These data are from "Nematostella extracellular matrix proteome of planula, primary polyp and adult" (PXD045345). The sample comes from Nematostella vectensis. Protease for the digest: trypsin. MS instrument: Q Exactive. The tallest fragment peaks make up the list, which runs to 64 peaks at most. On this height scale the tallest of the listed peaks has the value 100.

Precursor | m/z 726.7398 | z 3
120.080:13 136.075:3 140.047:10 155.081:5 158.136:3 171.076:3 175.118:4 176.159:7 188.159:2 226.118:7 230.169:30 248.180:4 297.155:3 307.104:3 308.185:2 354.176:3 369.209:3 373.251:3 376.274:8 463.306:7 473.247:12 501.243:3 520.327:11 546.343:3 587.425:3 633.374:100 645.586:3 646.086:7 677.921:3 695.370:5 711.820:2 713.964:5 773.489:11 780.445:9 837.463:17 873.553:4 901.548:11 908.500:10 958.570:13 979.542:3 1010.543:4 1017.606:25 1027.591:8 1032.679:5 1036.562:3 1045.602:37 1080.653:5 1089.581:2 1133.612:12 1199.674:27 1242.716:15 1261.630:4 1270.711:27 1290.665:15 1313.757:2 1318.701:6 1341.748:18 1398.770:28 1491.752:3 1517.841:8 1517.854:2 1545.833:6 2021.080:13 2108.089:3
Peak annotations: 376.274 y_1, 463.306 y_2, 520.327 y_3, 633.374 y_4, 780.445 y_5, 837.463 y_6, 908.500 y_7, 979.542 y_8, 1036.562 y_9, 1133.612 y_10, 587.425 b_1, 773.489 b_3, 901.548 b_4, 958.570 b_5, 1045.602 b_6, 1199.674 b_8, 1270.711 b_9, 1341.748 b_10, 1398.770 b_11, 1545.833 b_12, 308.185 y_4-H2O^2+, 1027.591 b_6-H2O, 873.553 a_4, 1017.606 a_6, 1242.716 a_9, 1313.757 a_10, 1517.841 a_12, 155.081 internal PG, 171.076 internal P(ox)G, 226.118 internal PGA, 297.155 internal PGAA, 354.176 internal PGAAG, 501.243 internal PGAAGF, 120.080 immonium F, 230.169 whole tag
Assignment: (tmt)-K(tmt)GEQGSPGAAGFP(ox)GSK(tmt) (very likely, 90%)
Mods: a TMT 6/10/11-plex tag on the N-terminus, a TMT 6/10/11-plex tag on K1, oxidation on P13 and a TMT 6/10/11-plex tag on K16; Elemental formula: C87[13C]12H159N22[15N]3O29; Calculated monoisotopic mass: 2177.2049 Da; Precursor mass error: -3.4 ppm; Intensity explained: 77%; Bond coverage: 14 of 15; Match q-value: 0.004; Source protein: Uncharacterized protein (NEMVEDRAFT_v1g204742, A7S046); Protein positions: 461-476; Precursor neutral mass: 2177.198 Da